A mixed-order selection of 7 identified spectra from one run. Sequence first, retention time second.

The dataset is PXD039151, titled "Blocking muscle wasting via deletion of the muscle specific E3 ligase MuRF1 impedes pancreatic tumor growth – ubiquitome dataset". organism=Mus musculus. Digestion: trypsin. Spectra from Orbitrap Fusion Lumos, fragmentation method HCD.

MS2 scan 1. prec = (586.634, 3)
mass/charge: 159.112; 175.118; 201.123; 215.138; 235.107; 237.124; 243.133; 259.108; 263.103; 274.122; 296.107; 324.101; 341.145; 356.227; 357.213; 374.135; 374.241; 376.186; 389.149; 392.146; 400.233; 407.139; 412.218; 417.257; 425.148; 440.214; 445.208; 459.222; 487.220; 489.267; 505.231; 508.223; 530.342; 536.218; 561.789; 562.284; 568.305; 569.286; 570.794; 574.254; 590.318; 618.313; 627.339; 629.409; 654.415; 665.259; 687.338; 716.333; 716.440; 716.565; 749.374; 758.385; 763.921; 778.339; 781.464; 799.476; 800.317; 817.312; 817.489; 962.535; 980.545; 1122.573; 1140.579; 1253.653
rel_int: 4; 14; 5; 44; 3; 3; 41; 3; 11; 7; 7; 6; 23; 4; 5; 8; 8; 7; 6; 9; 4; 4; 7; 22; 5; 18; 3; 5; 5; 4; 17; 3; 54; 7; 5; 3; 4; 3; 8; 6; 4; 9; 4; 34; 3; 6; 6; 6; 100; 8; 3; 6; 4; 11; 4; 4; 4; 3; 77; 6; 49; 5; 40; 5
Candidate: IEFDIC[Carbamidomethyl]YTSVLK[GG]R (confident, 99%)
Fragment annotation:
175.12: y1
215.14: a2
235.11: int FD-28
243.13: b2
263.10: int FD
274.12: int IC[Carbamidomethyl]
296.11: int C[Carbamidomethyl]Y-28
324.10: int C[Carbamidomethyl]Y
356.23: int LK[GG]
374.14: int EFD-18
376.19: int FDI
389.15: int DIC[Carbamidomethyl]
392.15: int EFD
400.23: y2-17
407.14: int C[Carbamidomethyl]YT-18
417.26: y2
425.15: int C[Carbamidomethyl]YT
487.22: b4-18
505.23: b4
530.34: y3
536.22: int FDIC[Carbamidomethyl]
561.79: y8-18^2
562.28: y8-17^2
570.79: y8^2
590.32: a5
618.31: b5
627.34: y9^2
629.41: y4
716.44: y5
749.37: y11-18^2
758.39: y11^2
778.34: b6
799.48: y6-18
817.49: y6
962.54: y7-18
980.55: y7
1122.57: y8-18
1140.58: y8
1253.65: y9
Eluted at 59.0 min

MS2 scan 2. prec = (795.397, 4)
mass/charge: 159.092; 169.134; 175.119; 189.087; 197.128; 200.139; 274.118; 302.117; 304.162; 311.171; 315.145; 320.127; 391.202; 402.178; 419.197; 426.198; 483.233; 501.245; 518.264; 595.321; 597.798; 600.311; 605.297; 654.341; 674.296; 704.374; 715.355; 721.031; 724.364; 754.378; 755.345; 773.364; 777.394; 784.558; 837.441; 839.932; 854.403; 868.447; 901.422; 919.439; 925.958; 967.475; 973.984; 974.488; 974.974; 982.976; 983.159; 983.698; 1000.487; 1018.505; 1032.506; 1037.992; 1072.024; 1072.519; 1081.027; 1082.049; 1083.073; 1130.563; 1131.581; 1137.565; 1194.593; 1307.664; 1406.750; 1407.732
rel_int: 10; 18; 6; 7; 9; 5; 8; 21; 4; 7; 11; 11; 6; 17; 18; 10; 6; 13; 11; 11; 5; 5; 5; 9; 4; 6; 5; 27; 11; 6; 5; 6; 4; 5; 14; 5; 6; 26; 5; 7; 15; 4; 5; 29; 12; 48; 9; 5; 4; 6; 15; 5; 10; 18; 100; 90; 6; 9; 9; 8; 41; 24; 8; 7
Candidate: STMVVSWQVPVNDGGSQVIGYHLEYKER (confident, 99%)
Fragment annotation:
159.09: immonium W
169.13: int VP-28
175.12: y1
189.09: b2
197.13: int VP
274.12: int SW
302.12: b3-18
304.16: y2
311.17: int PVN
315.15: int WQ
320.13: b3
391.20: a4
402.18: int SWQ
419.20: b4
426.20: int PVND
501.25: int VSWQ
518.26: b5
595.32: y4
597.80: y9^2
605.30: b6
654.34: y10^2
721.03: y19^3
724.36: y5
773.36: b7-18
837.44: y6
839.93: y14^2
868.45: y15^2
901.42: b8-18
919.44: b8
925.96: y16^2
973.98: y17-18^2
982.98: y17^2
1000.49: b9-18
1018.51: b9
1032.51: y18^2
1072.02: y19-18^2
1072.52: y19-17^2
1081.03: y19^2
1130.56: y20^2
1137.57: y8
1194.59: y9
1307.66: y10
1406.75: y11
Eluted at 60.0 min

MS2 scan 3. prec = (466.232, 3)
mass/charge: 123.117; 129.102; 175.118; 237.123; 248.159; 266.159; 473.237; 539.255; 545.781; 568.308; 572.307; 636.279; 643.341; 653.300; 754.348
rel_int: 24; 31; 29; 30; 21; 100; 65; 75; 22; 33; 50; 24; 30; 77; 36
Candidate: KSQEVATNSNYR (confident, 99%)
Fragment annotation:
175.12: y1
237.12: b4^2
473.24: b4
539.26: y4
572.31: b5
636.28: y5-17
643.34: b6
653.30: y5
754.35: y6
Eluted at 14.7 min

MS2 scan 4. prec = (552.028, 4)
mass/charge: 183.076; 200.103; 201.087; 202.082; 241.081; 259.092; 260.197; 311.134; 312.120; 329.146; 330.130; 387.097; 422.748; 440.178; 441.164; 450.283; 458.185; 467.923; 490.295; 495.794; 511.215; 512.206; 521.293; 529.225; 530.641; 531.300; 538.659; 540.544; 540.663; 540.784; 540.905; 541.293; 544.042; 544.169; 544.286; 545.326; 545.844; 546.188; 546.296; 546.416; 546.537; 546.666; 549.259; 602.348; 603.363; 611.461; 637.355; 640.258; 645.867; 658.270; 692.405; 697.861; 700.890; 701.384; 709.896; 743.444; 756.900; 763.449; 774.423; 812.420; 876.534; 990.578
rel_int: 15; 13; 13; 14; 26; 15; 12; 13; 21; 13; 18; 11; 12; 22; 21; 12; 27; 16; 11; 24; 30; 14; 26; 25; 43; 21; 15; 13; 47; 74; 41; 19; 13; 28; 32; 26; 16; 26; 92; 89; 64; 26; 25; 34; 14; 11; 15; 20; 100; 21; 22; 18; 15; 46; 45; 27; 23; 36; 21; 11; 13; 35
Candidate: QAEEAEEQSNVNLAK[GG]FRK (confident, 99%)
Fragment annotation:
183.08: b2-17
200.10: b2
201.09: int AE
202.08: int SN
241.08: int EE-18
259.09: int EE
311.13: b3-18
312.12: b3-17
329.15: b3
330.13: int AEE
440.18: b4-18
441.16: b4-17
450.28: y3
458.19: b4
495.79: y7^2
511.22: b5-18
512.21: b5-17
529.23: b5
545.33: y8^2
602.35: y9^2
637.36: y10-17^2
640.26: b6-18
645.87: y10^2
658.27: b6
700.89: y11-18^2
701.38: y11-17^2
709.90: y11^2
763.45: y5
774.42: y12^2
876.53: y6
990.58: y7
Eluted at 33.3 min

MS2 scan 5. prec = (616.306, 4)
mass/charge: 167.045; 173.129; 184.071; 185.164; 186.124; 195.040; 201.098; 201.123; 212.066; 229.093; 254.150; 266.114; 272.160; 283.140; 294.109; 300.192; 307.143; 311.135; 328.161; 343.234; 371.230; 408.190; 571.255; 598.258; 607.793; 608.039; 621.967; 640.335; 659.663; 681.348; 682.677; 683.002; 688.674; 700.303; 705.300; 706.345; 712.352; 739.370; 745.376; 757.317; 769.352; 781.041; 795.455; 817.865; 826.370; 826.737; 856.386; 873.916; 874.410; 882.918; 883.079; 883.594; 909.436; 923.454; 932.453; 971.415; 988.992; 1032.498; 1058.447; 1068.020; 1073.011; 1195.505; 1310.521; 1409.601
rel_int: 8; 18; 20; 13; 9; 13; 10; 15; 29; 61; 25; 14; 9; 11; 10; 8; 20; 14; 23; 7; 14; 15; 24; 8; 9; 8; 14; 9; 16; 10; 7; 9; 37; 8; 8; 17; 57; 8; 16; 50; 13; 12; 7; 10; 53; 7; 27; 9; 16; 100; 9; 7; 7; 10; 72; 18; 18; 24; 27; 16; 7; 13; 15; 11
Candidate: NNVASLVINKVDHSDVGEYTC[Carbamidomethyl]K (confident, 99%)
Fragment annotation:
173.13: int SL-28
201.10: a2
201.12: int SL
212.07: b2-17
229.09: b2
254.15: int ASL-18
272.16: int ASL
300.19: int SLV
307.14: y2
311.14: b3-17
328.16: b3
371.23: int VASL
408.19: y3
571.26: y4
598.26: y10^2
621.97: y16^3
659.66: y17^3
688.67: y18^3
700.30: y5
705.30: y12^2
712.35: y19^3
745.38: y20^3
757.32: y6
769.35: y13^2
817.87: y14-17^2
826.37: y14^2
856.39: y7
873.92: y15-18^2
874.41: y15-17^2
882.92: y15^2
932.45: y16^2
971.42: y8
988.99: y17^2
1032.50: y18^2
1058.45: y9
1068.02: y19^2
1195.51: y10
1310.52: y11
1409.60: y12
Eluted at 50.7 min

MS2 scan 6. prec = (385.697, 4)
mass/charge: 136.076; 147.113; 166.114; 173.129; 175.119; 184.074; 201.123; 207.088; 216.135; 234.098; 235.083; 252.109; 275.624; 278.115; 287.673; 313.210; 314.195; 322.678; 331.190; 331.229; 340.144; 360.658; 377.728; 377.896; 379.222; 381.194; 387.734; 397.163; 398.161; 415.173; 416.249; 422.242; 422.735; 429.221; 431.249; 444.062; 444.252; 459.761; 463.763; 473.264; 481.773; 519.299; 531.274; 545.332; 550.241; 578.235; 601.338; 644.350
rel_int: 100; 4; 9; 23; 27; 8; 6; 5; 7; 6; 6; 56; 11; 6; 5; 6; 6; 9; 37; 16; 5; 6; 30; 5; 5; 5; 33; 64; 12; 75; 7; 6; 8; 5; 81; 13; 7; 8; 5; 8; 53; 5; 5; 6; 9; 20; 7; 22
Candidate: HNYYTSISKDRR (confident, 99%)
Fragment annotation:
136.08: immonium Y
166.11: y2^2
173.13: int SI-28
175.12: y1
201.12: int SI
216.14: int SK
234.10: b2-18
235.08: b2-17
252.11: b2
278.12: int NY
287.67: y4^2
313.21: y2-18
314.20: y2-17
322.68: y5-17^2
331.19: y5^2
340.14: b5^2
379.22: y6-17^2
381.19: prec-18^4
387.73: y6^2
397.16: b3-18
415.17: b3
416.25: int SISK
422.24: y7-18^2
422.74: y7-17^2
429.22: y3-17
431.25: y7^2
473.26: y8-17^2
481.77: y8^2
550.24: a4
578.24: b4
644.35: y5-17
Eluted at 18.5 min

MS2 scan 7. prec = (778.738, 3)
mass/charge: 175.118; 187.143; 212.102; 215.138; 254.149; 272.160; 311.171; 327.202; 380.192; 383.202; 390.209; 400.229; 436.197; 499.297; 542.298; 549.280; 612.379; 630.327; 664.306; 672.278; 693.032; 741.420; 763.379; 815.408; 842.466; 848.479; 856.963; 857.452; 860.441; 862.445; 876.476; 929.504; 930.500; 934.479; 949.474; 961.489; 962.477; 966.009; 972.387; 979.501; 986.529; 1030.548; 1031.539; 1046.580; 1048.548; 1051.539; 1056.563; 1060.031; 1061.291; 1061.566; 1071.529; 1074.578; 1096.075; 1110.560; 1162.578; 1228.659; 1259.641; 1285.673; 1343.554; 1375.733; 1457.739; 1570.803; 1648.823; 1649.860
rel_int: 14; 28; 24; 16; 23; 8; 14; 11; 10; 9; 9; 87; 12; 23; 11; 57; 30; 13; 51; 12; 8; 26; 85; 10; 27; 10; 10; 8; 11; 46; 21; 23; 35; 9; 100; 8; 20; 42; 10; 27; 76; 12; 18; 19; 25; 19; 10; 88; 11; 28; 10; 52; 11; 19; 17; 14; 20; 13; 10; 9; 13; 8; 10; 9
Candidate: GSPPFTVSWFK[GG]GSTELVPGAR (confident, 99%)
Fragment annotation:
175.12: y1
254.15: int VPG
383.20: y4-17
400.23: y4
499.30: y5
542.30: int PPFTV
612.38: y6
741.42: y7
842.47: y8
929.50: y9
986.53: y10
1071.53: b20-18^2
1228.66: y11
1375.73: y12
1648.82: y14
Likely interfering peptide: LTGMAFRVPTPNVSVVDLTC[Carbamidomethyl]R/3 at m/z 778.41, with b2 215.14, b3 272.16, y3 436.20, y4 549.28, y5 664.31, y6 763.38, y7 862.45, b8 876.48, y8 949.47, b10 1074.58, y10 1162.58, y11 1259.64, b12 1285.67, y13 1457.74
Eluted at 68.2 min